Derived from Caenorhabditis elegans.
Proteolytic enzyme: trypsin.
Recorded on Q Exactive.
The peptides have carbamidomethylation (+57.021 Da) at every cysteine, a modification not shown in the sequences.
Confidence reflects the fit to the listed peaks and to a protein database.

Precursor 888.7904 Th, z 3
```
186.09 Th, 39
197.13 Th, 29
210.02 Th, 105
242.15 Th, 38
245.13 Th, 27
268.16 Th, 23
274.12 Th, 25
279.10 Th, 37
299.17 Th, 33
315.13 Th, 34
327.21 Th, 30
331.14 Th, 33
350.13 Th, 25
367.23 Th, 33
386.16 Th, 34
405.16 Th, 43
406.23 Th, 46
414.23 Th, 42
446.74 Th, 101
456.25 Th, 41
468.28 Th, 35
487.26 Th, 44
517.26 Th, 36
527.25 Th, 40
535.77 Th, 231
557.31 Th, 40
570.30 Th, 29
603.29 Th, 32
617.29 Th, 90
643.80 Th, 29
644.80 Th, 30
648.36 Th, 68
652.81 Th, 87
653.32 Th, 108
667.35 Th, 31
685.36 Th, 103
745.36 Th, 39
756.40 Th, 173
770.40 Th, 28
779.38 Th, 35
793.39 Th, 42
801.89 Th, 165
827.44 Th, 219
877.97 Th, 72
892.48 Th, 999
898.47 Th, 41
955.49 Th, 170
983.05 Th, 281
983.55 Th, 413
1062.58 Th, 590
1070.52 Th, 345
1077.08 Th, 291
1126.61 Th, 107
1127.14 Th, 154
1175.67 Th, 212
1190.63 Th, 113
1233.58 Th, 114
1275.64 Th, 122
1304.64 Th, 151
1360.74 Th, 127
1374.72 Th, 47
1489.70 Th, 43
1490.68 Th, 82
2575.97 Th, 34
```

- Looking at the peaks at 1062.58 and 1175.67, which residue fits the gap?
  Here the gap is 113.09, a match for leucine or isoleucine (L/I) with its residue mass of 113.08.

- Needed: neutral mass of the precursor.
  Evaluating 3 × (m/z − 1.00728) gives 2663.349 Da.

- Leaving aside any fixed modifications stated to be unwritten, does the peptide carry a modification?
  None to report.

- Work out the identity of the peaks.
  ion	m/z
y4	406.23
y6	648.36
y8	892.48
y8²⁺	446.74
y10	1062.58
y11	1175.67
y13	1360.74
b3	327.21
b4	456.25
b5	557.31
b6	685.36
b7	756.40
b8	827.44
b8²⁺	414.23
b9	955.49
b10	1070.52
b10²⁺	535.77
b11	1233.58
b11²⁺	617.29
b12	1304.64
b12²⁺	652.81
b14	1489.70
b14²⁺	745.36
b15²⁺	801.89
y5-H2O	517.26
b6-H2O	667.35
b10-NH3²⁺	527.25
b12-H2O²⁺	643.80
b15-NH3²⁺	793.39
GQ internal	186.09
QL internal	242.15
PF internal	245.13
GIP internal	268.16
DY internal	279.10
GQL internal	299.17
AQD internal	315.13
DYA internal	350.13
AAQD internal	386.16
PFLE internal	487.26
b12²⁺ iso1	653.32

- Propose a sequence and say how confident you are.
  - RAVETQAAQDYAGQLGIPFLETSAK (confidence 99%)

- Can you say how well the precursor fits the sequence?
  Calculated m/z: 888.7924; error: -2.3 ppm.

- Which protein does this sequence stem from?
  RAB family (rab-1, Q9UAQ6), residues 132 to 156.